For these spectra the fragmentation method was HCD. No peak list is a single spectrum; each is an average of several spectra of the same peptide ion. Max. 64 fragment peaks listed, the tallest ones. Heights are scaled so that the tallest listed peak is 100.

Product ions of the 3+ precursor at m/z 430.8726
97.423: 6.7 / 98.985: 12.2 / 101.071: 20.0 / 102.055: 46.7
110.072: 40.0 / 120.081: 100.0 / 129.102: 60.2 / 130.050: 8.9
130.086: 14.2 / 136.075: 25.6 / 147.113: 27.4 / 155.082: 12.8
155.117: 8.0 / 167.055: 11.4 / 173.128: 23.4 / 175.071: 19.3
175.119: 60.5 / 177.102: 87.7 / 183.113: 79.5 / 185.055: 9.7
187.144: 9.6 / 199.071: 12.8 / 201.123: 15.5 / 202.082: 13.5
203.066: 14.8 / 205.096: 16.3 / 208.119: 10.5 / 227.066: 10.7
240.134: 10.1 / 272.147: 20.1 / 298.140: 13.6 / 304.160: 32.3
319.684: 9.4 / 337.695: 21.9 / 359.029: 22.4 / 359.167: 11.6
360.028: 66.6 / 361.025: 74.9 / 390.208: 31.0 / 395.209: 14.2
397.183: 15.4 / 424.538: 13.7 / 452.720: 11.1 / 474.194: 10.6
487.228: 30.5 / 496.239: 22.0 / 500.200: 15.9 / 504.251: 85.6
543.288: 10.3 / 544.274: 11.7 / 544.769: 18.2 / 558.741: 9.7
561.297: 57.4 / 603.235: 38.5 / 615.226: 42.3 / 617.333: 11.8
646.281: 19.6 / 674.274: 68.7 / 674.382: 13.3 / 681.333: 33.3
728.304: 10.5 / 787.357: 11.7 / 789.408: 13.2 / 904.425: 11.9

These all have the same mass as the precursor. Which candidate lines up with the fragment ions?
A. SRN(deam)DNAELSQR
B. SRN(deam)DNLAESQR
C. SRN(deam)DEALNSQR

C, that is, SRN(deam)DEALNSQR. A count of matched b and y ions gives 5 for A, 5 for B and 10 for C.

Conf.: firm, 98%
Assignments: 101.07 imm Q; 102.06 imm E; 175.12 y1; 359.17 b3; 390.21 y3; 474.19 b4; 487.23 y4-NH3; 504.25 y4; 558.74 b10(2+); 603.24 b5; 617.33 y5; 646.28 a6; 674.27 b6; 787.36 b7